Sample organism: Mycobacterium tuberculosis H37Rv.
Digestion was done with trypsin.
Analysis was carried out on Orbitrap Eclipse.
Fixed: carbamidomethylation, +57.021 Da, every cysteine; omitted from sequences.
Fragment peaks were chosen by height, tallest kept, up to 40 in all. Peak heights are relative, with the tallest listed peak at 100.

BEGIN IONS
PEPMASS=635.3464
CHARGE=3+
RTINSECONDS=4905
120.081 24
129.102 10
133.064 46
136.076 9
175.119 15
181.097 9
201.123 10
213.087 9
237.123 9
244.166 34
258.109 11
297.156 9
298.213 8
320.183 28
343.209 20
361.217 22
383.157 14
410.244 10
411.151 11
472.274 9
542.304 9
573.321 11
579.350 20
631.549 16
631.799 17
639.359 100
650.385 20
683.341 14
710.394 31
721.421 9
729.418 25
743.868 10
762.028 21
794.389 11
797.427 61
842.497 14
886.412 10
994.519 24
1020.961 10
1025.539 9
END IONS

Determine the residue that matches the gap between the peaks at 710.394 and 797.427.
A residue mass of 87.032, that of serine (S), matches the observed gap of 87.033.

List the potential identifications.
PTIPVAAAASDISAPAQPAR (firm, 99%)

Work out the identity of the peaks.
639.359: y_6, 797.427: y_8, 710.394: y_7, 320.183: y_6(2+), 994.519: b_11, 650.385: b_7, 579.350: b_6, 343.209: y_3, 175.119: y_1, 201.123: int(IS), 1025.539: y_10, 181.097: b_2-H2O, 297.156: int(PAQ), 542.304: y_5, 721.421: b_8